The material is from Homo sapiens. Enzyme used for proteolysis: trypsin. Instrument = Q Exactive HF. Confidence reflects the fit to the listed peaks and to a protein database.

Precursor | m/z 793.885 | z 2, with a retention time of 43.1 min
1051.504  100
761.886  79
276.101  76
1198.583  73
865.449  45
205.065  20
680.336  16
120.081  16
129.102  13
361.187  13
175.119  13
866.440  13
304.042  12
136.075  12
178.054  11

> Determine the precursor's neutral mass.
1585.755 Da, found by subtracting 1.00728 from the m/z and multiplying the difference by 2.

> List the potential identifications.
{"GM[+15.9949]ALFGEGKAEFTGR": 0.99}

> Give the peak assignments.
ion	m/z
prec-CH4SO 2+	761.886
b3	276.101
y11	1198.583
y8	865.449
b2	205.065
y6	680.336
F immonium	120.081
y1	175.119

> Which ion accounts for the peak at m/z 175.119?
m/z 175.119 is due to y1, that is, the last residue (R), charge 1+.

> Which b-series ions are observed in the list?
b2 and b3.